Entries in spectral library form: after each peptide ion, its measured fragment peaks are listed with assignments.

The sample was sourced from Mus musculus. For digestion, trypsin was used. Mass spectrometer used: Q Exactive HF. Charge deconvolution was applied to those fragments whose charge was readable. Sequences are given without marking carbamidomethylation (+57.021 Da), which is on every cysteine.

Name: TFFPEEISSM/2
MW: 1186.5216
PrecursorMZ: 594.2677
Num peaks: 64
84.044 6 imm. E-H2O
86.096 48 imm. L/I
87.044 7
89.059 13
91.057 24
92.057 4
101.071 6
102.055 12 imm. E
104.053 29 imm. M
110.071 4
120.081 43 imm. F
129.066 8
133.032 23
133.085 10
136.076 6
141.102 4
143.081 10
147.076 13
150.058 100 y1
167.055 7
173.128 5
175.071 17
176.107 4
177.101 4
178.053 16
183.149 10
190.053 5
191.085 8
199.107 15
201.123 4
210.025 7
217.134 4
219.079 10 y2-H2O
221.084 9
221.128 94 a2
222.085 4
227.102 43
237.090 54 y2
239.094 21
241.080 5
245.128 6
249.123 40 b2
272.175 7
285.007 86
287.093 15
299.060 41
300.169 9
303.019 8
306.111 6 y3-H2O
324.121 6 y3
355.069 51
356.069 89
356.143 86 int(PEE)
373.077 9
374.169 7 int(FPE)
419.994 7
441.237 11
469.229 19 int(PEEI)
475.219 7
503.213 10 int(FPEE)
538.246 5
588.298 5
718.382 10
751.322 4 b6
Confidence in the match: 0.99

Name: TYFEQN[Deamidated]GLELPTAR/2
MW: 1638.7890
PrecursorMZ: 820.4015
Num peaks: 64
120.081 37 imm. F
130.086 5
134.992 5
136.075 25 imm. Y
157.061 5
159.091 13
160.042 7
173.128 12
175.118 18 y1
175.143 5
176.019 5
178.053 48
179.036 8
187.144 9
188.070 6
193.097 5
201.123 7
202.082 7
210.025 30
211.009 6
211.144 11 int(LP)
215.138 5 int(LE-CO)
216.098 6
228.134 7
237.099 5
237.123 100 a2
240.097 5
243.132 5 int(LE)
246.156 6 y2
249.122 17 int(FE-CO)
261.160 13
265.118 64 b2
277.117 28 int(FE)
279.134 8
283.144 6
310.212 7
374.244 12
401.217 5
405.178 6 int(FEQ)
412.190 11 b3
426.241 6 y4-H2O
427.231 11 y4-NH3
444.256 65 y4
488.227 5
516.222 7
557.340 41 y5
575.287 7
686.382 17 y6
799.467 7 y7
803.451 11
822.081 31
856.488 63 y8
880.312 5
954.497 7 y9-NH3
971.515 64 y9
992.407 6
993.397 6
1081.565 18 y10-H2O
1082.555 19 y10-NH3
1099.573 22 y10
1210.600 5 y11-H2O
1228.625 9 y11
1375.682 13 y12
1575.793 14
Confidence in the match: 0.99

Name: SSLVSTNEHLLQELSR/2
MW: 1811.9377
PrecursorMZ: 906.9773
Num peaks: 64
136.075 7
156.076 11
159.091 6
160.042 7
173.128 12 int(SL-CO)
175.070 10 b2
175.119 20 y1
176.019 6
178.053 56
179.036 9
183.148 6
185.164 4
187.106 4 int(VS)
187.143 4
201.123 6 int(SL)
210.024 37
211.008 9
211.143 4
223.106 7
251.102 8
253.129 7
260.041 6
260.160 4 a3
262.150 9 y2
269.161 4
270.144 66 b3-H2O
277.153 4
288.155 24 b3
338.052 5
357.173 4
375.235 10 y3
380.141 4
387.222 10 b4
425.167 4
504.276 14 y4
507.953 4
615.313 5 y5-NH3
619.833 5 y10++
630.277 4
632.340 15 y5
655.306 13
670.353 5 y11++
691.780 4
713.867 8 y12++
717.367 4
727.288 58
745.415 37 y6
763.410 7 y13++
816.433 10
858.503 30 y7
898.957 5
995.563 35 y8
1068.542 6 b10
1086.586 54
1088.583 5
1106.589 4 y9-H2O
1124.605 18 y9
1238.648 22 y10
1339.698 11 y11
1340.669 8
1408.703 11 y12-H2O
1426.723 68 y12
1525.768 5
1812.871 100
Confidence in the match: 0.99

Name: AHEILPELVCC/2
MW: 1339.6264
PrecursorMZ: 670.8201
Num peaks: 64
101.071 8
110.071 23 imm. H
114.127 9
115.021 7
116.016 8
116.070 5
120.081 27
129.102 8
130.065 9
133.043 37 imm. C(cam)
133.060 6
134.027 5
134.994 5
136.075 19
147.112 5
156.076 7
157.097 5
159.091 17
160.042 11
162.022 15
167.055 5
171.148 11
173.055 6
173.128 13
175.119 5
176.019 8
178.053 79
179.048 45 y1
180.049 8 y1 isotope
185.165 6
192.076 6
192.998 6
199.144 9
201.123 10
209.103 24 b2
210.025 44
211.009 5
227.101 15
260.040 6
260.106 9
263.139 9
277.030 7
277.118 6
299.060 7
321.068 36 y2-H2O
322.049 24
337.150 5
338.145 60 b3
339.078 100 y2
340.186 16 int(LPE)
355.069 6
355.160 5
359.028 5
360.028 12
361.025 22
408.184 6
423.233 8 a4
439.255 6 int(PELV)
451.229 56 b4
536.314 8 a5
564.313 32 b5
596.346 6
790.409 12 b7
903.478 10
Confidence in the match: 0.99

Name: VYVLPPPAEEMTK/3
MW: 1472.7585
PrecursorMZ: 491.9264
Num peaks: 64
102.055 8 imm. E
103.075 10
110.071 16
113.059 8
120.080 17
126.054 15
129.102 16 y1-H2O
130.065 13
130.086 15 y1-NH3
131.070 10
133.060 8
133.085 32
136.075 82 imm. Y
141.101 11 int(PA-CO)
147.112 17 y1
159.091 11
160.042 14
169.097 14 int(PA)
169.133 11
170.059 38
173.127 14
175.119 9
177.112 6
178.052 45
183.112 9
185.165 12
195.112 8 int(PP)
197.128 14
199.180 9
210.024 24
220.925 19
223.063 13
235.143 65 a2
248.158 18 y2
258.143 6
263.138 91 b2
290.185 20
298.139 22 int(PAE)
301.140 30
359.026 12
360.189 24
362.205 94 b3
379.200 14 y3
395.191 11 int(PPAE)
421.991 11
427.180 20 int(PAEE)
431.264 7
457.118 10
459.256 21
475.289 33 b4
490.229 9 y4-H2O
494.243 9
508.239 7 y4
558.222 7 int(PAEEM)
572.338 18 b5
613.341 14
637.279 12 y5
708.317 13 y6
727.359 10
805.373 100 y7
807.363 8
902.424 81 y8
999.466 9
999.475 17 y9
Confidence in the match: 0.99